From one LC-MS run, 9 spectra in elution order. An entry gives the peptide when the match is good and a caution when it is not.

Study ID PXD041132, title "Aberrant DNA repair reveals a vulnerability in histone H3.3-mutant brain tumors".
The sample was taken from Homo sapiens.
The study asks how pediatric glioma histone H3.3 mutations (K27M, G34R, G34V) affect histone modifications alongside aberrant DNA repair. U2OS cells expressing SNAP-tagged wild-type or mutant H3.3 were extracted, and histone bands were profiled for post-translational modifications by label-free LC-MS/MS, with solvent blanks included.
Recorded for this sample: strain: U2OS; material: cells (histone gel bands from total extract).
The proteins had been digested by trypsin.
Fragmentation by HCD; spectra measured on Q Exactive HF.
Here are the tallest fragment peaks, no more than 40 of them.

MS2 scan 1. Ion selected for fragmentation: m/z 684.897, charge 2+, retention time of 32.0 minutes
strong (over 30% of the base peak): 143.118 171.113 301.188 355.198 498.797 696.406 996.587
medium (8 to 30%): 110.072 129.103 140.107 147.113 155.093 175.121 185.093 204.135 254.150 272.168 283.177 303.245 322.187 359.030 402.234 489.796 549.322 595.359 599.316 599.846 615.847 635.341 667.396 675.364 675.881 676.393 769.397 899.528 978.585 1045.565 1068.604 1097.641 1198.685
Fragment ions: 147.11 y(1) +K, 204.14 y(2) +G, 301.19 y(3) +P, 402.23 y(4) +T, 899.53 y(9), 996.59 y(10) +P, 498.80 y(10)^2+, 1097.64 y(11) +T, 549.32 y(11)^2+, 1198.69 y(12) +T, 599.85 y(12)^2+, 171.11 b(2) +AV, 1068.60 b(11), 129.10 y(1)-H2O, 283.18 y(3)-H2O, 978.59 y(10)-H2O, 489.80 y(10)-H2O^2+, 254.15 b(3)-H2O, 355.20 b(4)-H2O, 143.12 a(2), 595.36 internal-PGK[Propionyl]KGA
Potential peptides: {"AVTTPGK[Propionyl]KGATPGK": "50%", "AVTTPGKK[Propionyl]GATPGK": "35%", "anything else": "15%"}
Organism: Homo sapiens
Measured neutral mass: 1367.779 Da

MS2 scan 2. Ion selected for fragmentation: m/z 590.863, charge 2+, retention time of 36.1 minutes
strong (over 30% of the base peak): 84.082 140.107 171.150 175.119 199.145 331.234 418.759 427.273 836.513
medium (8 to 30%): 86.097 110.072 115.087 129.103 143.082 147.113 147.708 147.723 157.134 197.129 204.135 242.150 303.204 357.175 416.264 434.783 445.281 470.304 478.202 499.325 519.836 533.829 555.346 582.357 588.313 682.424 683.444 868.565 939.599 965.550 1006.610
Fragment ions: 175.12 y(1) +R, 416.26 y(4) +AVA, 427.27 y(7)^2+ +PK[Propionyl]R, 199.15 b(2) +VV, 836.51 b(7), 418.76 b(7)^2+, 1006.61 b(9) +VA, 555.35 y(5)-NH3, 965.55 y(8)-NH3, 171.15 a(2), 582.36 p-NH3^2+, 242.15 internal-AVA
Potential peptides: {"VVEPK[Propionyl]RAVAR": "80%", "anything else": "20%"}
Measured neutral mass: 1179.711 Da

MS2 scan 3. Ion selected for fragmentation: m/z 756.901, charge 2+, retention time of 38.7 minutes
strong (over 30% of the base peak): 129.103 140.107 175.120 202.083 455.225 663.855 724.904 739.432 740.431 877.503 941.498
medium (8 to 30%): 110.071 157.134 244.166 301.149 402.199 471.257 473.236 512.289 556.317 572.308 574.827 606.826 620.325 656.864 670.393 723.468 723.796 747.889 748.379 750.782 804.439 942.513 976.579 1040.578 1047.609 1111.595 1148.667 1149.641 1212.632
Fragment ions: 175.12 y(1) +R, 620.33 y(5), 804.44 y(6) +K[Propionyl], 941.50 y(7) +H, 471.26 y(7)^2+, 1040.58 y(8) +V, 1111.60 y(9) +A, 1212.63 y(10) +T, 606.83 y(10)^2+, 202.08 b(2) +SN, 301.15 b(3) +V, 402.20 b(4) +T, 473.24 b(5) +A, 572.31 b(6) +V, 556.32 y(5)-CH4SO, 877.50 y(7)-CH4SO, 1047.61 y(9)-CH4SO, 574.83 y(10)-CH4SO^2+, 455.23 b(5)-H2O, 724.90 p-CH4SO^2+, 747.89 p-H2O^2+, 748.38 p-NH3^2+, 110.07 Imm-H
Potential peptides: {"SNVTAVHK[Propionyl]ANIM[Oxidation]R": "90%"}
Explained intensity: 59%
Organism: Homo sapiens
Measured neutral mass: 1511.787 Da

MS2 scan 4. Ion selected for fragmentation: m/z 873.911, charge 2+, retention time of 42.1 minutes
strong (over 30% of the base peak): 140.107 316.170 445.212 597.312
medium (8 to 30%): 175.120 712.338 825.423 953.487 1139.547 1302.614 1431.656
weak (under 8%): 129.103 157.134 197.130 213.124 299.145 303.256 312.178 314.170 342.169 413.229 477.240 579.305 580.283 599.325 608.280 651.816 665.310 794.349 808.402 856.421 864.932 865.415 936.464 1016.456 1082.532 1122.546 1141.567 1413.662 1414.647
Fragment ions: 175.12 y(1) +R, 312.18 y(2) +H, 413.23 y(3) +T, 597.31 y(5) +PS, 712.34 y(6) +D, 825.42 y(7) +I, 953.49 y(8) +Q, 477.24 y(8)^2+, 1082.53 y(9) +E, 1139.55 y(10) +G, 1302.61 y(11) +Y, 651.82 y(11)^2+, 1431.66 y(12) +E, 808.40 y(13)^2+ +K[Propionyl], 316.17 b(2) +MK[Propionyl], 445.21 b(3) +E, 608.28 b(4) +Y, 794.35 b(6) +GE, 579.31 y(5)-H2O, 580.28 y(5)-NH3, 936.46 y(8)-NH3, 1413.66 y(12)-H2O, 1414.65 y(12)-NH3, 299.15 b(2)-NH3, 314.17 internal-K[Propionyl]E
Potential peptides: {"MK[Propionyl]EYGEQIDPSTHR": "90%"}
Explained intensity: 81%
Organism: Homo sapiens
Measured neutral mass: 1745.807 Da

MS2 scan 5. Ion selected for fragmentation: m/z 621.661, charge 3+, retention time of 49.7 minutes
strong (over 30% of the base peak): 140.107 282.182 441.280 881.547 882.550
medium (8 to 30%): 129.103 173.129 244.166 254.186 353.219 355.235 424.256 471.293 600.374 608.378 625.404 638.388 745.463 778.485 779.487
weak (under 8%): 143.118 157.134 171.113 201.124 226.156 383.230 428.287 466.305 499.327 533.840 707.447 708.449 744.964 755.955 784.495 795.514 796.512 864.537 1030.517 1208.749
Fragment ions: no ion series assigned
Potential peptides: no peptide assigned
Measured neutral mass: 1861.961 Da

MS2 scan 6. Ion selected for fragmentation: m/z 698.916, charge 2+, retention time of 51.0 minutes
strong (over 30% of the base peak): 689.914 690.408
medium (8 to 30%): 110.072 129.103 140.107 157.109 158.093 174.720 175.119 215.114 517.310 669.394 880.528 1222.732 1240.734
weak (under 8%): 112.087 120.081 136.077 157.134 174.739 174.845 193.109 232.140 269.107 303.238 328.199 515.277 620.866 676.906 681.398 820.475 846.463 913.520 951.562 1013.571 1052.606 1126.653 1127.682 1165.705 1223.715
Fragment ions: 175.12 y(1) +R, 232.14 y(2) +G, 517.31 y(5) +ATL, 846.46 y(8) +SLE, 1240.73 y(11) +PLK[Propionyl], 620.87 y(11)^2+, 880.53 b(7), 951.56 b(8) +A, 1052.61 b(9) +T, 1165.71 b(10) +L, 1222.73 b(11) +G, 157.11 y(1)-H2O, 158.09 y(1)-NH3, 215.11 y(2)-NH3, 328.20 y(3)-NH3, 1013.57 y(9)-NH3, 1126.65 y(10)-NH3, 1223.72 y(11)-NH3, 689.91 p-H2O^2+, 690.41 p-NH3^2+, 112.09 Imm-R-NH3
Potential peptides: {"RPLK[Propionyl]SLEATLGR": "90%"}
Explained intensity: 67%
Organism: Homo sapiens
Measured neutral mass: 1395.817 Da

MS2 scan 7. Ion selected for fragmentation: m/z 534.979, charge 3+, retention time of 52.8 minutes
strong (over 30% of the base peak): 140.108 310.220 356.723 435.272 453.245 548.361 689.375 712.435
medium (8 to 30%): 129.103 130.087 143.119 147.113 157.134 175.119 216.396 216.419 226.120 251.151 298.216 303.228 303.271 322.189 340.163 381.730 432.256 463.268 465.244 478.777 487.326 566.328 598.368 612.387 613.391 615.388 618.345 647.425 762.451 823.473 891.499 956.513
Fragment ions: 147.11 y(1) +K, 487.33 y(4) +NLI, 615.39 y(5) +Q, 712.44 y(6) +P, 356.72 y(6)^2+, 956.51 y(8) +DE, 298.22 b(2) +LK[Propionyl], 435.27 b(3) +H, 548.36 b(4) +L, 647.43 b(5) +V, 762.45 b(6) +D, 381.73 b(6)^2+, 891.50 b(7) +E, 129.10 y(1)-H2O, 130.09 y(1)-NH3, 823.47 y(7)-H2O, 226.12 internal-PQ, 251.15 internal-HL, 322.19 internal-K[Propionyl]H, 340.16 internal-PQN, 453.25 internal-PQNL, 566.33 internal-PQNLI
Potential peptides: {"LK[Propionyl]HLVDEPQNLIK": "90%"}
Explained intensity: 65%
Organism: Bos taurus
Measured neutral mass: 1601.915 Da

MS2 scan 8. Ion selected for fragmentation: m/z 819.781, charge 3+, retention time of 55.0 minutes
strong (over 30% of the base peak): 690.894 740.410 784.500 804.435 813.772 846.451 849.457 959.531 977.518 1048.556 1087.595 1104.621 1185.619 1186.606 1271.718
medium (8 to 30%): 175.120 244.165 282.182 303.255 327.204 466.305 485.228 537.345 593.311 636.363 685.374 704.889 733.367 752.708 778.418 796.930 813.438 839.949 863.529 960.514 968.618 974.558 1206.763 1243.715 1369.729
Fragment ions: 175.12 y(1) +R, 778.42 y(7), 849.46 y(8) +A, 977.52 y(9) +Q, 1048.56 y(10) +A, 1185.62 y(11) +H, 593.31 y(11)^2+, 1369.73 y(12) +K[Propionyl], 685.37 y(12)^2+, 733.37 b(6), 846.45 b(7) +I, 959.53 b(8) +I, 1087.60 b(9) +Q, 1271.72 b(10) +K[Propionyl], 636.36 b(10)^2+, 704.89 b(11)^2+ +H, 740.41 b(12)^2+ +A, 804.44 b(13)^2+ +Q, 839.95 b(14)^2+ +A, 796.93 y(14)-H2O^2+, 1243.72 a(10), 813.44 p-H2O^3+, 813.77 p-NH3^3+
Potential peptides: {"YRELGNIIQK[Propionyl]HAQANGFSVVR isolated at M+1": "90%"}
Explained intensity: 67%
Organism: Homo sapiens
Measured neutral mass: 2456.321 Da (M+1 peak)

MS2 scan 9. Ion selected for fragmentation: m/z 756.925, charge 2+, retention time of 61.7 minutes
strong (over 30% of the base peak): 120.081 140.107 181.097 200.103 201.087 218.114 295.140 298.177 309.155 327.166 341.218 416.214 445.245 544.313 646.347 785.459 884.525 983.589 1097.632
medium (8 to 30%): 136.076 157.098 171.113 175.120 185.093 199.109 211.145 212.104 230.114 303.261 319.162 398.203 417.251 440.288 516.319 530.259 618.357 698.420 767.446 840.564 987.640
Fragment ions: 218.11 y(2) +QA, 319.16 y(3) +T, 416.21 y(4) +P, 530.26 y(5) +N, 185.09 b(2) +SP, 298.18 b(3) +L, 445.25 b(4) +F, 544.31 b(5) +V, 785.46 b(7) +GK[Propionyl], 884.53 b(8) +V, 983.59 b(9) +V, 1097.63 b(10) +N, 200.10 y(2)-H2O, 201.09 y(2)-NH3, 398.20 y(4)-H2O, 767.45 b(7)-H2O, 157.10 a(2), 417.25 a(4), 516.32 a(5), 171.11 internal-PT-CO, 181.10 internal-PT-H2O, 199.11 internal-PT, 211.15 internal-PL, 212.10 internal-NP, 230.11 internal-TQ, 309.16 internal-PTQ-H2O, 327.17 internal-PTQ, 341.22 internal-VGK[Propionyl], 440.29 internal-VGK[Propionyl]V, 698.42 internal-PLFVGK[Propionyl], 120.08 Imm-F
Potential peptides: {"SPLFVGK[Propionyl]VVNPTQA": "90%"}
Explained intensity: 81%
Organism: Bos taurus
Measured neutral mass: 1511.835 Da